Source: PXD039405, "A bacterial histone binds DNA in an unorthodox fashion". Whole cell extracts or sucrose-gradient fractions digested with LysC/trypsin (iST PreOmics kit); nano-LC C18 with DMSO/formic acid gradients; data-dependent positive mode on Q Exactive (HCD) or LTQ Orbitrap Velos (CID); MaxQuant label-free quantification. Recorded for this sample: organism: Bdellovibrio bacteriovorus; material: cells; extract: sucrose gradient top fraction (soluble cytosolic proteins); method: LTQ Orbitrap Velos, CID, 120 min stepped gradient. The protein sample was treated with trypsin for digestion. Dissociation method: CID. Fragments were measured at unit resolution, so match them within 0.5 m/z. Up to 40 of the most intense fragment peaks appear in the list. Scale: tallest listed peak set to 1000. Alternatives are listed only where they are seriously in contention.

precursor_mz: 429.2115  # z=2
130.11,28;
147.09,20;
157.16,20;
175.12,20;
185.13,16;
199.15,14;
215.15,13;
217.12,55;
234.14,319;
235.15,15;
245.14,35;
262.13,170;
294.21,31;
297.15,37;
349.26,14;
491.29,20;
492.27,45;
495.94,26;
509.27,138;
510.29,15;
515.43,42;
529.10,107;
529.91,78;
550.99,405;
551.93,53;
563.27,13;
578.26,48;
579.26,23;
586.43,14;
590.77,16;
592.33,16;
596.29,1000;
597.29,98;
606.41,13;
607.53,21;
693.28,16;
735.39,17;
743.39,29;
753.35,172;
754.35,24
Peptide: NFSQSFK
Est. probability: 98%
PTMs: none | Calculated monoisotopic mass: 856.4079 Da | Mass error: +0.6 ppm | Intensity explained: 61% | Cleavages seen: 5 of 6 | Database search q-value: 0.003 | Neutral mass: 856.408 Da
Peak assignments:
| m/z | ion |
|---|---|
| 130.11 | y1-NH3 |
| 147.09 | y1 |
| 234.14 | a2 |
| 245.14 | b2-NH3 |
| 262.13 | b2 |
| 294.21 | y2 |
| 491.29 | y4-H2O |
| 492.27 | y4-NH3 |
| 509.27 | y4 |
| 510.29 | y4+i |
| 578.26 | y5-H2O |
| 596.29 | y5 |
| 597.29 | y5+i |
| 743.39 | y6 |